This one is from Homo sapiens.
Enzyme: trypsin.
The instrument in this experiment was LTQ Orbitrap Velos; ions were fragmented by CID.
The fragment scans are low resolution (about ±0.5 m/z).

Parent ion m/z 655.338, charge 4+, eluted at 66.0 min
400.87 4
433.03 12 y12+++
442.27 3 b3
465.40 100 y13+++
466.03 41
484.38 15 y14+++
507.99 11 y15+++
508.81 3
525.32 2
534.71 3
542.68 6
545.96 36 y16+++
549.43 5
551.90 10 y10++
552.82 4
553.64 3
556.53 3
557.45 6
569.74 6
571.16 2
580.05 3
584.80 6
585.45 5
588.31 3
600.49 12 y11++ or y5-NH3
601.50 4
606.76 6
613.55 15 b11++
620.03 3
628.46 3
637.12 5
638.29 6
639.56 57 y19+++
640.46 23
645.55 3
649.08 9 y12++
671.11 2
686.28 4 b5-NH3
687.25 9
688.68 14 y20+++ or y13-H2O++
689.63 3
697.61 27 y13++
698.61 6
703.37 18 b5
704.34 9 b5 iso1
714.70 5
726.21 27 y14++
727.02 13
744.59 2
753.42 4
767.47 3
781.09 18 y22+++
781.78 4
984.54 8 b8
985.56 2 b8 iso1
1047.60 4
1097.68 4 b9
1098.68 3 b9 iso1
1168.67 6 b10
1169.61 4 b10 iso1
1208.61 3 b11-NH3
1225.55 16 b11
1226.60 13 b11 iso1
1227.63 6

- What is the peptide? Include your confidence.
  DYYNFPLALAGPPPPPPPPHPHAR, probability 99%

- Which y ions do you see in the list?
  y10, y12, y13, y14, y15, y16, y19 and y22.

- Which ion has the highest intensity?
  Identity of m/z 465.40: y13+++ - the last 13 residues (PPPPPPPPHPHAR), charge 3+.

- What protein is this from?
  Androgen receptor (AR, P10275), residues 363 to 386.